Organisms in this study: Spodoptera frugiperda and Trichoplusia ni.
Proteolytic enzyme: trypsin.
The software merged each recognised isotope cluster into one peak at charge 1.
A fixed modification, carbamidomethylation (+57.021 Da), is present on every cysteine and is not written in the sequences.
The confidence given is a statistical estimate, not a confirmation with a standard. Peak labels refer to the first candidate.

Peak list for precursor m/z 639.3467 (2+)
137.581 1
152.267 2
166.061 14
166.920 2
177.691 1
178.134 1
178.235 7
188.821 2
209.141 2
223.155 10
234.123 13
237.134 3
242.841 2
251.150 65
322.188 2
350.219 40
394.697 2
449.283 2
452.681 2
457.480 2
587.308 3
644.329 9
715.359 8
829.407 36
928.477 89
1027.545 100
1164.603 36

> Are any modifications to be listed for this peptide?
Nope.

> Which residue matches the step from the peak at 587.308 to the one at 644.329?
Observed 57.021, residue mass 57.021, matched to glycine (G).

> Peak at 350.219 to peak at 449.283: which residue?
Measured gap 99.064 versus residue mass 99.068: a match to valine (V).

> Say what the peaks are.
y2 = 322.188; y4 = 587.308; y5 = 644.329; y6 = 715.359; y7 = 829.407; y8 = 928.477; y9 = 1027.545; y10 = 1164.603; b2 = 251.150; b3 = 350.219; b4 = 449.283; a2 = 223.155; internal HV-28 = 209.141; internal HV = 237.134

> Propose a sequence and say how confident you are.
* LHVVNAGHQFR, 99%

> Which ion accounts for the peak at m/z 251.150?
m/z 251.150: b2, the first 2 residues (LH), charge 1+.

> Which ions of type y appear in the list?
y2, y4, y5, y6, y7, y8, y9 and y10.